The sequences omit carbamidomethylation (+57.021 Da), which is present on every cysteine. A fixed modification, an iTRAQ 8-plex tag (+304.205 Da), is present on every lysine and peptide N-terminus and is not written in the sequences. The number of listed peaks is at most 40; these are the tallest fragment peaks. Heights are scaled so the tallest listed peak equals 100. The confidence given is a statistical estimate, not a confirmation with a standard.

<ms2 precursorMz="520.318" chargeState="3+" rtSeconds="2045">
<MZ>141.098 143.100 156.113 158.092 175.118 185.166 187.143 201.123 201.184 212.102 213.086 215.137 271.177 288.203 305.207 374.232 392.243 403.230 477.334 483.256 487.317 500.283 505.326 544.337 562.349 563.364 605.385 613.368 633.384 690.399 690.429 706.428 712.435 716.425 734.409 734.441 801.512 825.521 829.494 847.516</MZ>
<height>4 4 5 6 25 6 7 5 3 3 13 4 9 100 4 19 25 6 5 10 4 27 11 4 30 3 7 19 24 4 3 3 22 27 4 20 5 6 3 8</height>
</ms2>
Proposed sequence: SLGATLVIPDIR - 0.99
Modified residues: only the fixed ones
Molecular formula: C63[13C]7H123N18[15N]O20
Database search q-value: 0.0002
Observed mass: 1557.932 Da
Identified fragments:
175.118 y1
288.203 y2
403.230 y3
500.283 y4
613.368 y5
712.435 y6
825.521 y7
392.243 b1
505.326 b2
562.349 b3
633.384 b4
734.441 b5
847.516 b6
158.092 y1-NH3
271.177 y2-NH3
483.256 y4-NH3
487.317 b2-H2O
544.337 b3-H2O
716.425 b5-H2O
829.494 b6-H2O
477.334 a2
187.143 int TL-CO
213.086 int PD
215.137 int TL

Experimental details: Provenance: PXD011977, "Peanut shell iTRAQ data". Organism(s): Arachis hypogaea. Conditions of this sample: run type: fraction series; material: shell; extract: high-pH reversed-phase peptide fraction; itraq channels: mixed treatment conditions. Digestion was done with trypsin. The instrument was TripleTOF 5600.